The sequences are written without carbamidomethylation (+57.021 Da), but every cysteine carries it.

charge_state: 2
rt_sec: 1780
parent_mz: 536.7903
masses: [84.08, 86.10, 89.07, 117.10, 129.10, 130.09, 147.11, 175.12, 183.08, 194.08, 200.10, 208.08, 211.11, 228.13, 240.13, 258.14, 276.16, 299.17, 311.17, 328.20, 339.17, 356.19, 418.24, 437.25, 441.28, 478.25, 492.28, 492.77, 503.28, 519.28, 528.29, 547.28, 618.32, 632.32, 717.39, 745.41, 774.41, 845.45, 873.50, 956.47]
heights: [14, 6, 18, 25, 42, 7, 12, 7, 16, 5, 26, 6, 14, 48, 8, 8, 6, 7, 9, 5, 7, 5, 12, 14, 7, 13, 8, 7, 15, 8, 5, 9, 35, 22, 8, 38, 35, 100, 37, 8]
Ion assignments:
175.12: y1+
211.11: b2-NH3+
228.13: b2+
299.17: b3+
339.17: b4-NH3+
356.19: b4+
418.24: y4+
437.25: b5-H2O+
478.25: y10-H2O++
547.28: y5+
618.32: y6+
717.39: y7+
774.41: y8+
845.45: y9+
956.47: y10-NH3+
First choice: VQAGVAETAAR (99%)
Chemical formula: C44H77N15O16
Theoretical neutral mass: 1071.5673 Da
Share of listed intensity explained: 47%
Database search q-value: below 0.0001
Protein match: N-ethylammeline chlorohydrolase (RAM_47565, A0A9R0P7W5)
Protein positions: 422-432
Species: Amycolatopsis mediterranei
Observed mass: 1071.566 Da
Order taken from the database: V1-Q2, T8-A10
Probably mixed in: AQKIEGGIEK/2 at m/z 536.81, with y1+ 147.11, b2+ 200.10, y2+ 276.16, b3+ 328.20, b4+ 441.28, y5+ 503.28, y6+ 632.32, y7+ 745.41, y8+ 873.50

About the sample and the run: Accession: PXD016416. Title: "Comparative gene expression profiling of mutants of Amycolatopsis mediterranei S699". The sample comes from Amycolatopsis mediterranei S699. Sample details: material: cells. Protein cleavage by trypsin. The mass spectrometer used for acquisition was Q Exactive.